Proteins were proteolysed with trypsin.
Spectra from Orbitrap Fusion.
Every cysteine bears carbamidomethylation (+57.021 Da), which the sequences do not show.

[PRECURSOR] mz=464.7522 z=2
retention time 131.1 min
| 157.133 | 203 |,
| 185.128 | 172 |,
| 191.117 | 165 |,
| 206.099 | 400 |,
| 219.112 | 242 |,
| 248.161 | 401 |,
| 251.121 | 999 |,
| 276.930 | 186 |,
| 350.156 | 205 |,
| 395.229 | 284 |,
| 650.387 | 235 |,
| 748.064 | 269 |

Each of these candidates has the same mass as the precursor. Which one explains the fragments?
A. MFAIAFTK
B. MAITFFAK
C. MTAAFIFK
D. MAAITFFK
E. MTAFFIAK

Candidate A. Matched b and y ion counts: 4 for A, 0 for B, 0 for C, 0 for D and 0 for E.

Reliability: 99%
Peaks accounted for: 157.133 AI-CO internal; 185.128 AI internal; 191.117 FA-CO internal; 219.112 FA internal; 248.161 y2; 251.121 a2; 350.156 b3; 395.229 y3; 650.387 y6